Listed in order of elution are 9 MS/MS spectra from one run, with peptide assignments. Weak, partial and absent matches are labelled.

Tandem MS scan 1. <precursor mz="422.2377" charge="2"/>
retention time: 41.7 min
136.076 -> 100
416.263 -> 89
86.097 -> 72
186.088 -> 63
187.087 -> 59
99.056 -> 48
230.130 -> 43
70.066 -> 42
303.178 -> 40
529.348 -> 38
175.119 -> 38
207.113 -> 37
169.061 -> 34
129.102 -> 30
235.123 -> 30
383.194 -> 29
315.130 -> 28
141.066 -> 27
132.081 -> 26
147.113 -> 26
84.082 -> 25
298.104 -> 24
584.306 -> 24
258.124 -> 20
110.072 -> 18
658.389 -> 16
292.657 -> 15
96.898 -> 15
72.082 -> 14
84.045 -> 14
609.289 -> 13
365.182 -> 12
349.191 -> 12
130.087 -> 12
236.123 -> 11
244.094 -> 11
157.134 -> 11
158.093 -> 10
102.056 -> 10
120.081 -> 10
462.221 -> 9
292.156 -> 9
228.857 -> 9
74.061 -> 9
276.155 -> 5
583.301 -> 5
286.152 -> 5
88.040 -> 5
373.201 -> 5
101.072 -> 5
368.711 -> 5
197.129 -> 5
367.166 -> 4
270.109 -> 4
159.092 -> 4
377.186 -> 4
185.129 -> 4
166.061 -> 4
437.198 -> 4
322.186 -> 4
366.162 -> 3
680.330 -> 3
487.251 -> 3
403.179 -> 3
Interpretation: ANELLQR [tentative]; alternatively ANEILQR [tentative]
Measured neutral mass: 842.461 Da
Assignments, taking the likeliest candidate:
y1: 175.119
y2: 303.178
y3: 416.263
y4: 529.348
y5: 658.389
b2: 186.088
b3: 315.130
y2-NH3: 286.152
b2-NH3: 169.061
b3-NH3: 298.104
a2: 158.093
E-H2O immonium: 84.045
L/I immonium: 86.097
Q immonium: 101.072
E immonium: 102.056

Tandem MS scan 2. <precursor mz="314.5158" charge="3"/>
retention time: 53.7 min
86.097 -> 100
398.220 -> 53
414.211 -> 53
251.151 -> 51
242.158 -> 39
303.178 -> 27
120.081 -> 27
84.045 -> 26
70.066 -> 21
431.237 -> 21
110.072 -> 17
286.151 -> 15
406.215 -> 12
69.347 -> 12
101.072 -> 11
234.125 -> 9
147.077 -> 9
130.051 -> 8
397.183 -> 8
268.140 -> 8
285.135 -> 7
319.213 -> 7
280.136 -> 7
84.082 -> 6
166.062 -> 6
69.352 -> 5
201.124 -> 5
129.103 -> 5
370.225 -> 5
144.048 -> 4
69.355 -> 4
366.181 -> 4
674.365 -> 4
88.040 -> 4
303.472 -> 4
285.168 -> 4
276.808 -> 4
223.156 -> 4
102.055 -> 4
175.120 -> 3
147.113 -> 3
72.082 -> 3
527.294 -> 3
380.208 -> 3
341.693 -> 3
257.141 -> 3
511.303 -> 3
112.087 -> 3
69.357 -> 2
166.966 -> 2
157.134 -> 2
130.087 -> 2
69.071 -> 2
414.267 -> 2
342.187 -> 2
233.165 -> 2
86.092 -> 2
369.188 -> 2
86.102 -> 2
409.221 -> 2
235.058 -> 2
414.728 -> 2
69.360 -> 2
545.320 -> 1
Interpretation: LHFLQRQ [good]
Formula: C43H68N14O10
Theoretical neutral mass: 940.5243 Da
Precursor mass error: +1.4 ppm
Explained intensity: 70%
Protein's organism: Mus musculus
Measured neutral mass: 940.526 Da
Assignments:
y1: 147.077
y2: 303.178
y3: 431.237
y6++: 414.728
b2: 251.151
b3: 398.220
b4: 511.303
y1-NH3: 130.051
y2-H2O: 285.168
y2-NH3: 286.151
y3-NH3: 414.211
y4-NH3: 527.294
y5-NH3: 674.365
y6-NH3++: 406.215
b3-H2O: 380.208
a2: 223.156
a3: 370.225
int HF-CO: 257.141
int HF: 285.135
int FLQR: 545.320
Q-NH3 immonium: 84.045
L/I immonium: 86.097
Q immonium: 101.072
H immonium: 110.072
R-NH3 immonium: 112.087
F immonium: 120.081

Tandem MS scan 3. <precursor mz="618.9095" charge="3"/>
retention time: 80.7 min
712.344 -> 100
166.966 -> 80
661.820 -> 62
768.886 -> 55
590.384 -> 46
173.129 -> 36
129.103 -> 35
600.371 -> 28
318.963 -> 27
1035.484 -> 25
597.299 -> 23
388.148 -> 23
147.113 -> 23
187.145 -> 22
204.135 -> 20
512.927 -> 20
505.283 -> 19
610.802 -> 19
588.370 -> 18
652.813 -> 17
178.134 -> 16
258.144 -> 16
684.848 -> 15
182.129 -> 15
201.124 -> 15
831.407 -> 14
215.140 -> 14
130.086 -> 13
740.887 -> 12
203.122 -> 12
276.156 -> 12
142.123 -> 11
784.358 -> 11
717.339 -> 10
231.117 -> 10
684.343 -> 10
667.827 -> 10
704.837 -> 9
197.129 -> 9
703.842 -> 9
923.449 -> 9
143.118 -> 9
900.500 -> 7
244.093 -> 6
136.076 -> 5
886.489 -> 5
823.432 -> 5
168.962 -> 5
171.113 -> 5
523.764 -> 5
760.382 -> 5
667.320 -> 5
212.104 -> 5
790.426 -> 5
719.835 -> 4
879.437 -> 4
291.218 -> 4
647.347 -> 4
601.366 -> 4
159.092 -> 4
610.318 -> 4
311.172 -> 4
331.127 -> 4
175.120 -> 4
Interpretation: no peptide assigned
Measured neutral mass: 1853.707 Da

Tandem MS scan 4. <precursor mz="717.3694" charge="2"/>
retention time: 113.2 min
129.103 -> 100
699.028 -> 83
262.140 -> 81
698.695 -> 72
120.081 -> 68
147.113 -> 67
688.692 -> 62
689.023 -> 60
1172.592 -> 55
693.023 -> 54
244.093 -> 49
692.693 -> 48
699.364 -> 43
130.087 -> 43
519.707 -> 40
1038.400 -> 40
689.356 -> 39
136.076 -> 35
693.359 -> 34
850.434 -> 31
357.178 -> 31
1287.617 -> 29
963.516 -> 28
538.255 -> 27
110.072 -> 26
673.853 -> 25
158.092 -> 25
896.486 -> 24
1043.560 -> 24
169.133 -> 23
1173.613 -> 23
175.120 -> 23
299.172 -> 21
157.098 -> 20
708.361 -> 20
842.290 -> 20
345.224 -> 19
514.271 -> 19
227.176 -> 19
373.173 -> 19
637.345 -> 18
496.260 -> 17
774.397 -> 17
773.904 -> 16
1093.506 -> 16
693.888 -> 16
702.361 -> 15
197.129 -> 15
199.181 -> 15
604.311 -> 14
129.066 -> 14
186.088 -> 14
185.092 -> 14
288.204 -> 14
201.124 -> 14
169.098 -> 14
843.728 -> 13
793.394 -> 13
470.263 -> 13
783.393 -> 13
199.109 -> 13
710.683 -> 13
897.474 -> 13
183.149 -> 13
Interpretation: KGVAINMVTEEDK [tentative]
Measured neutral mass: 1432.724 Da
Assignments:
y1: 147.113
y2: 262.140
b10: 1043.560
b11: 1172.592
b12: 1287.617
y1-H2O: 129.103
y1-NH3: 130.087
y3-H2O: 373.173
b2-NH3: 169.098
b9-NH3: 897.474
precursor-H2O++: 708.361
int AIN: 299.172

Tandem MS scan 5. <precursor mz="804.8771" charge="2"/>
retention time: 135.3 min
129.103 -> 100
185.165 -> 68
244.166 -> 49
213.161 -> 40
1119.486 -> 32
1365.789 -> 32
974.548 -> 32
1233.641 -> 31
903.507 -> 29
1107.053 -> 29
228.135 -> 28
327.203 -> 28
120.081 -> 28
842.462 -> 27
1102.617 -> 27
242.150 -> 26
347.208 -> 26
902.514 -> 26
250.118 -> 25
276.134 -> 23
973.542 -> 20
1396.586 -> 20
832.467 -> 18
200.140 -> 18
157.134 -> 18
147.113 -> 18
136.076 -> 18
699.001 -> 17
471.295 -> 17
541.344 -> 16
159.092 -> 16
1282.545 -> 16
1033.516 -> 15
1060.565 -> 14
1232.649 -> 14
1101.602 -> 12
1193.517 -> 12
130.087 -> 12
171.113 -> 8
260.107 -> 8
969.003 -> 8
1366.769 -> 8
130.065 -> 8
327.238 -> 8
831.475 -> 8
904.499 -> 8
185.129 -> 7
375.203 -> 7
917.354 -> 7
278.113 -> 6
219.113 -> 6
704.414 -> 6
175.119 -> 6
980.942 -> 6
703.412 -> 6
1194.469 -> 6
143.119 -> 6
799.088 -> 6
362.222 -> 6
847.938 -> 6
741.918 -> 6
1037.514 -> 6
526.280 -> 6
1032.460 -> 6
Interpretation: unknown
Measured neutral mass: 1607.740 Da

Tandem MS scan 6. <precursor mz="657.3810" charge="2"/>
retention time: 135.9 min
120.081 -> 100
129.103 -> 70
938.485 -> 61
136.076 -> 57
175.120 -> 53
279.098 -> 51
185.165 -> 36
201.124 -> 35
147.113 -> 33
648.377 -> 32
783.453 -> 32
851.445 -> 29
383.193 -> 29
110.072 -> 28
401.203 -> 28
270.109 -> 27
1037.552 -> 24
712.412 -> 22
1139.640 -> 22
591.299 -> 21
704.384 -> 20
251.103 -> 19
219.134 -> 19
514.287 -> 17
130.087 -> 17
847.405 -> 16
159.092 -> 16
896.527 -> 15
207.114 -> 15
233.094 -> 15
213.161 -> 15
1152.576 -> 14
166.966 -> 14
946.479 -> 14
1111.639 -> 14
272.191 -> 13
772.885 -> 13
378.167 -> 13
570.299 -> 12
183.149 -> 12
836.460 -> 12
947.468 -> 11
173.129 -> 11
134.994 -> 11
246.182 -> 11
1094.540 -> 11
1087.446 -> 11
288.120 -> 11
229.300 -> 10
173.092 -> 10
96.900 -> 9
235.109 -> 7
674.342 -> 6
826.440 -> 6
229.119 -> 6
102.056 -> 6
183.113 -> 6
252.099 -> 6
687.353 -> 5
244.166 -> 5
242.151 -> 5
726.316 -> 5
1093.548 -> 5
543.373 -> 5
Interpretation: [Acetyl]-ASSLLAGERLVR [fair]
Measured neutral mass: 1312.747 Da
Assignments:
y1: 175.120
y4: 543.373
b3: 288.120
b4: 401.203
b5: 514.287
b11: 1139.640
y6-NH3: 712.412
y7-NH3: 783.453
y8-NH3: 896.527
b3-H2O: 270.109
b4-H2O: 383.193
a2: 173.092
precursor-H2O++: 648.377
int LAG: 242.151
E immonium: 102.056
Likely interfering peptide: YDVSFITDEVK (2+), giving y1 147.113, y2 246.182, b2 279.098, b3 378.167, y5 591.299, y6 704.384, y8 938.485, y9 1037.552, y10 1152.576

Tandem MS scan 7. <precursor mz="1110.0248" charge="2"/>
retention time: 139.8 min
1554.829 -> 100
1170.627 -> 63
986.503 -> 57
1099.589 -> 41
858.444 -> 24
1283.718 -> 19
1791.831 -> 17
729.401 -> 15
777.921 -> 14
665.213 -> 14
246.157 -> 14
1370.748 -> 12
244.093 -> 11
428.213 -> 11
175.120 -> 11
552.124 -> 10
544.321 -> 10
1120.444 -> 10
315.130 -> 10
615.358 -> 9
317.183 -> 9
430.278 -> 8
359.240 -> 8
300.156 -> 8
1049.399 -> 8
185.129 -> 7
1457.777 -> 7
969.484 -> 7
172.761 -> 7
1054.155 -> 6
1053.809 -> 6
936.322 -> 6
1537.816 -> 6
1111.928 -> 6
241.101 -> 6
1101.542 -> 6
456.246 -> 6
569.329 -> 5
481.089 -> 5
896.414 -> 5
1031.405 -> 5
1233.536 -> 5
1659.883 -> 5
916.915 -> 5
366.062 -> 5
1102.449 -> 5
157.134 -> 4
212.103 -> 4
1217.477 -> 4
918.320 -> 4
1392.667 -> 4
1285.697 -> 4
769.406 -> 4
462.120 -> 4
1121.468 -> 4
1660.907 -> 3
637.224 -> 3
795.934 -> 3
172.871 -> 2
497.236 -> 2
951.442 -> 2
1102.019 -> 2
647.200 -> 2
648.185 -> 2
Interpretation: no reliable match
Measured neutral mass: 2218.035 Da

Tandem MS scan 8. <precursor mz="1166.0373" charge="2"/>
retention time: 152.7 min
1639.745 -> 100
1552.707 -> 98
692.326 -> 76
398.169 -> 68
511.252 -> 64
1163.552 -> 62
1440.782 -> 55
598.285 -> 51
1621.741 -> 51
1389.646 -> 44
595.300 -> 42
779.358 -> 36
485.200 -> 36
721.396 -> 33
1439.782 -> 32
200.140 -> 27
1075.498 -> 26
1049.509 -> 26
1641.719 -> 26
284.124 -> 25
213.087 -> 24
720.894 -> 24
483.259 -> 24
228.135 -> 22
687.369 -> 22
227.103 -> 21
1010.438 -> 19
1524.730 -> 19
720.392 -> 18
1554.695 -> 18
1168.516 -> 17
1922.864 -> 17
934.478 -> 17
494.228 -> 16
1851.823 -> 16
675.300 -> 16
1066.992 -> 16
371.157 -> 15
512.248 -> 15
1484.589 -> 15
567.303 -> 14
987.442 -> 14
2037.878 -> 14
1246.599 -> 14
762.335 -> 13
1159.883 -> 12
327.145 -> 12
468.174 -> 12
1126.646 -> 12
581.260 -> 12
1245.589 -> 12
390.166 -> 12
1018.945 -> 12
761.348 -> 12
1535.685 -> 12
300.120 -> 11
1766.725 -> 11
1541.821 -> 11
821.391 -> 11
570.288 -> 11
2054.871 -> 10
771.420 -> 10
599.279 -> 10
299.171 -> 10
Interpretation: unassigned
Measured neutral mass: 2330.060 Da

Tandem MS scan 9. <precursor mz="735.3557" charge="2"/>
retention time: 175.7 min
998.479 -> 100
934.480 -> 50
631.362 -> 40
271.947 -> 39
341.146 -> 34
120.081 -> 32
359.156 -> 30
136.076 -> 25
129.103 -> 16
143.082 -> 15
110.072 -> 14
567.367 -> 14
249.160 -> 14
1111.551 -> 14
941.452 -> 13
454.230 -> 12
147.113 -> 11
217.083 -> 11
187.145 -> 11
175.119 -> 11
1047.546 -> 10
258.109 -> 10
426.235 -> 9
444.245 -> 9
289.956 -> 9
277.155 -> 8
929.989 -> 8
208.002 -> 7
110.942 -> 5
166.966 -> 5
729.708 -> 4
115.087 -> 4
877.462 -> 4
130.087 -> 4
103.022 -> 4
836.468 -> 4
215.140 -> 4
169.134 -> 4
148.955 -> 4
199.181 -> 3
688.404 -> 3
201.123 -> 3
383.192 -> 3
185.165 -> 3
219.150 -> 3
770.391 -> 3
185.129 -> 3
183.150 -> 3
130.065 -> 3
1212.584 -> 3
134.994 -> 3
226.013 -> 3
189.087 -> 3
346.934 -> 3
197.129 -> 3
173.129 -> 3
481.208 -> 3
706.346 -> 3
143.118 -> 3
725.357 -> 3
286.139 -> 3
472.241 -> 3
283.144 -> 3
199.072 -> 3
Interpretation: none found
Measured neutral mass: 1468.697 Da

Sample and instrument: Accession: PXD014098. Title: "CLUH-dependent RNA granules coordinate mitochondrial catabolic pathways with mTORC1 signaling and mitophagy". Derived from Mus musculus. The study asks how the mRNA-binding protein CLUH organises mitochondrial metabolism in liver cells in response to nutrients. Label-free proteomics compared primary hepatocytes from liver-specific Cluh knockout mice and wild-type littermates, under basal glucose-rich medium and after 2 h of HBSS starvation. Experimental condition: material: primary hepatocytes; genotype: liver-specific Cluh knockout. The peptides come from proteins digested with trypsin. Fragmentation by HCD; spectra measured on Q Exactive.